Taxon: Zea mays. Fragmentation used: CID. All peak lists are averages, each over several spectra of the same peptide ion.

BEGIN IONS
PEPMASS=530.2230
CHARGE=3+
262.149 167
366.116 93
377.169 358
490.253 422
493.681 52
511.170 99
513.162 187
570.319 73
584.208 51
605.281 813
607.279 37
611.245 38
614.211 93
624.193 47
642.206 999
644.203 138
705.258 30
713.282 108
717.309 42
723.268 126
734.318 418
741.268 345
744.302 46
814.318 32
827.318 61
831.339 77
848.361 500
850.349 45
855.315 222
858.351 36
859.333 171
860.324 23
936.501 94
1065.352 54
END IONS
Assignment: MHDEEVNEDLDSR
Match confidence: very strong, 99%
Close rivals: n/a
PTMs: none | Chemical formula: C62H97N19O28S | Monoisotopic mass: 1587.6471 Da | Share of listed intensity explained: 84% | Bonds covered: 8 of 12 | Order taken from the database: M1-E4, S12-R13
Fragment matches: 262.149: y2; 366.116: b3-H2O; 377.169: y3; 490.253: y4; 511.170: internal HDEE; 513.162: b4; 605.281: y5; 614.211: a5; 624.193: b5-H2O; 642.206: b5; 713.282: a6; 723.268: b6-H2O; 734.318: y6; 741.268: b6; 827.318: a7; 831.339: y7-NH3; 848.361: y7; 855.315: b7